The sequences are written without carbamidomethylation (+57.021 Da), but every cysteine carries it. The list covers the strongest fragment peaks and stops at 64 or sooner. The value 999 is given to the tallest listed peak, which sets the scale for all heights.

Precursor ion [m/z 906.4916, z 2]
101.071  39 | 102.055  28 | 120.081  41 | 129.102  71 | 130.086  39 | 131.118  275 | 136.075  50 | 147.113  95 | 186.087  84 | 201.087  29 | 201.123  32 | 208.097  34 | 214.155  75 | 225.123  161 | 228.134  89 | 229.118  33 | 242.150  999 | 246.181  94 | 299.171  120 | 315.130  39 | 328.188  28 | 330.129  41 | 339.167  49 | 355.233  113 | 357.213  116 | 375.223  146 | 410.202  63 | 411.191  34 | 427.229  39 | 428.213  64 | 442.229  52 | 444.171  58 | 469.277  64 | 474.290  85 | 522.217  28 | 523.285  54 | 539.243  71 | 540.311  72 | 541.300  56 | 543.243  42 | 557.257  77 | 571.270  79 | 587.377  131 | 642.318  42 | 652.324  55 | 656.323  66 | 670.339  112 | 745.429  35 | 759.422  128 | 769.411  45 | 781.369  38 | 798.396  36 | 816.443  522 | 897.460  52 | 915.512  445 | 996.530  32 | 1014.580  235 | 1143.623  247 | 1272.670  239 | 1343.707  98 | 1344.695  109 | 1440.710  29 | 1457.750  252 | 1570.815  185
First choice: LQINAEEVVGGDLVEVK - 99%
PTMs: none
Molecular formula: C79H134N20O28
Calculated monoisotopic mass: 1810.9676 Da
Precursor error: +0.6 ppm
Matched intensity: 81%
Species: Danio rerio
Precursor neutral mass: 1810.969 Da
Order not shown by the fragments: L1-Q2, G11-D12
Assigned peaks:
147.11 y1
246.18 y2
375.22 y3
474.29 y4
587.38 y5
759.42 y7
816.44 y8
915.51 y9
1014.58 y10
1143.62 y11
1272.67 y12
1343.71 y13
1457.75 y14
1570.82 y15
242.15 b2
355.23 b3
469.28 b4
540.31 b5
798.40 b7
897.46 b8
996.53 b9
129.10 y1-H2O
130.09 y1-NH3
357.21 y3-H2O
1440.71 y14-NH3
225.12 b2-NH3
523.29 b5-NH3
652.32 b6-NH3
781.37 b7-NH3
214.16 a2
186.09 internal-NA
201.09 internal-AE
201.12 internal-EV-CO
228.13 internal-IN
229.12 internal-EV
299.17 internal-INA
315.13 internal-NAE
328.19 internal-EVV
330.13 internal-AEE
427.23 internal-QINA
428.21 internal-INAE
444.17 internal-NAEE
101.07 Q immonium
102.06 E immonium

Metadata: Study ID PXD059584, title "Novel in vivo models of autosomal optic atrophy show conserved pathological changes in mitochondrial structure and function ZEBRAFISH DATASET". The biological material was derived from Danio rerio. Sample conditions: material: larval heads. Protease used: trypsin. Spectra from Q Exactive. The peak lists were processed by MaxQuant, which moves fragments of known charge to their 1+ m/z.